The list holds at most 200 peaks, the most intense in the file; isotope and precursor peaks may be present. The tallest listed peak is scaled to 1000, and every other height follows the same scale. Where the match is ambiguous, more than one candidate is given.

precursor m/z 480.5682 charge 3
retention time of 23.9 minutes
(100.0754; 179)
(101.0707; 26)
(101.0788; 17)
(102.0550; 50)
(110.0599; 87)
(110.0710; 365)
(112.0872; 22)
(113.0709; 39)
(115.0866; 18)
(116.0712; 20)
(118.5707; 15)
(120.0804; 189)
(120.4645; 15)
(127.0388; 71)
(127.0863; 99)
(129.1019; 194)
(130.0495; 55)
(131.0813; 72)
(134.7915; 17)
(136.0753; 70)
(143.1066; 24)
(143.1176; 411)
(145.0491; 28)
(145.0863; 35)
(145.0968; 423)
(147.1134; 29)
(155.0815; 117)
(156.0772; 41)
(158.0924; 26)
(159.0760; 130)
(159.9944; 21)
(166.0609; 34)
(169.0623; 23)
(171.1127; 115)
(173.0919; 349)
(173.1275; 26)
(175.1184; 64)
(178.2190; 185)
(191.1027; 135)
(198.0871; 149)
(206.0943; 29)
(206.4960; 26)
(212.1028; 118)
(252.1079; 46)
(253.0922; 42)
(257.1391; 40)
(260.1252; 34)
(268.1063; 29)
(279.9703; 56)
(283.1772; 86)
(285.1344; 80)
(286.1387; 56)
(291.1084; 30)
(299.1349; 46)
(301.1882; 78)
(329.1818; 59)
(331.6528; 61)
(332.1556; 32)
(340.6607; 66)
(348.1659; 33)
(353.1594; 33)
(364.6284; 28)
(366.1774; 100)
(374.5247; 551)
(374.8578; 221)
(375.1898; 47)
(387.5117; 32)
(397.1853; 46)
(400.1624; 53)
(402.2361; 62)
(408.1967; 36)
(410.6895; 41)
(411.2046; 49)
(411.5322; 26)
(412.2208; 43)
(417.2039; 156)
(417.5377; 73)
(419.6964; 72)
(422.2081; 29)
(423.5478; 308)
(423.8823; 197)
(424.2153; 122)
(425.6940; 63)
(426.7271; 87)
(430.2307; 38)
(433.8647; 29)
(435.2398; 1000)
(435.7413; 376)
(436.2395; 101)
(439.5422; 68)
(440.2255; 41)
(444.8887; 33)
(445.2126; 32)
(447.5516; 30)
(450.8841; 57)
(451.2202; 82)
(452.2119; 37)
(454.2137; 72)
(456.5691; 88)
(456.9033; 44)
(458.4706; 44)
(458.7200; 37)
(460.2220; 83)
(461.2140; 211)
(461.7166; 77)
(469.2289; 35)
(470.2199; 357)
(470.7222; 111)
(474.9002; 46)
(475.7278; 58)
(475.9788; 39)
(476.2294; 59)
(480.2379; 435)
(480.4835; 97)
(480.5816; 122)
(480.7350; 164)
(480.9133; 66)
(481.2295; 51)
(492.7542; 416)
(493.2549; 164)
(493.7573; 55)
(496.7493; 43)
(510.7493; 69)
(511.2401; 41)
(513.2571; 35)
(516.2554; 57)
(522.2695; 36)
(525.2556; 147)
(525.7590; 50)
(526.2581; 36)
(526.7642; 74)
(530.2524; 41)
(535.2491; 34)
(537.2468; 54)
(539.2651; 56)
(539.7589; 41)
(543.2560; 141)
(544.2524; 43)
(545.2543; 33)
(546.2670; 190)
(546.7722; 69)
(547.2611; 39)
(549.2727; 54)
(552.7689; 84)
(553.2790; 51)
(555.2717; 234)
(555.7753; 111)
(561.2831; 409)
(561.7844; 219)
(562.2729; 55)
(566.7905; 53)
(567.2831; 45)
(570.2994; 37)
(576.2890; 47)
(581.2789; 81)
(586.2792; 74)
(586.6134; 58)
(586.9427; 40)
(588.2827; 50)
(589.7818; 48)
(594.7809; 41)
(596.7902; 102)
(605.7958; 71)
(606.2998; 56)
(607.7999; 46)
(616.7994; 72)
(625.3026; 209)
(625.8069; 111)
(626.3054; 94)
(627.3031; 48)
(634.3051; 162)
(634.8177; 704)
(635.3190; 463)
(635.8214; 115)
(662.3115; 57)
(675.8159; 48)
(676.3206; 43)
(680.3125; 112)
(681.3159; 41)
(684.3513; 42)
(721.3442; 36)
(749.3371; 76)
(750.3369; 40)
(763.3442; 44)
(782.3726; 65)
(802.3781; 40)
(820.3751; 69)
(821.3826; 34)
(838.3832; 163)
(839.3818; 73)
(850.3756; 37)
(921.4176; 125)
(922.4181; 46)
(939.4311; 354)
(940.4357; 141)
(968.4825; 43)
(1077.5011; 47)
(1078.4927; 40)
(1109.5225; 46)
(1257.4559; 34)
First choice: ATGTGITGTHGTGHTA
Est. probability: 0.99
Mods: none; Elemental formula: C58H94N20O23; Calculated mass: 1438.6801 Da; Explained intensity: 30%; Measured neutral mass: 1438.683 Da; Residues the ladder does not order: A1-T2, G8-T9, G11-H14
Labelled peaks:
a2: 145.10
imm H: 110.07
y10^2+: 470.22
y10: 939.43
b2: 173.09
y12^2+: 555.27
y10-H2O^2+: 461.21
b14^2+: 625.30
y12-H2O^2+: 546.27
y9: 838.38
y14^2+: 634.31
y10 isotope: 940.44
y6: 543.26
y2: 191.10
y10-H2O: 921.42
b3-H2O: 212.10
b2-H2O: 155.08
y7: 680.31
b14^2+ isotope: 625.81
y12^2+ isotope: 555.78
y10^2+ isotope: 470.72
y13-H2O^2+: 596.79
b14^2+ 2nd isotope: 626.31
y10-H2O^2+ isotope: 461.72
y11^2+: 526.76
y9 isotope: 839.38
y9^2+: 419.70
y13^2+: 605.80
y12-H2O^2+ isotope: 546.77
y9-H2O: 820.38
y7^2+: 340.66
y7-H2O^2+: 331.65
int. GTGI: 329.18
y7-H2O: 662.31
y13^2+ isotope: 606.30
b15^2+: 675.82
y10-H2O isotope: 922.42
y12: 1109.52
int. TGTH: 397.19
precursor-NH3^3+: 474.90
y8-H2O: 763.34
b15^2+ isotope: 676.32
y9-H2O^2+: 410.69
b10-H2O^2+: 440.23
y7 isotope: 681.32
int. TGT: 260.13
y9-H2O isotope: 821.38
int. GTHG: 353.16
y7-H2O^2+ isotope: 332.16

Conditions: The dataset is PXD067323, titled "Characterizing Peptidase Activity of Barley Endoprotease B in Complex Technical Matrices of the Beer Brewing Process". Species listed for the study: Hordeum vulgare subsp. vulgare and Komagataella phaffii. The experiment did not involve protease digestion of the sample. The peptide ions were fragmented by HCD; the mass spectrometer was Orbitrap Fusion Lumos.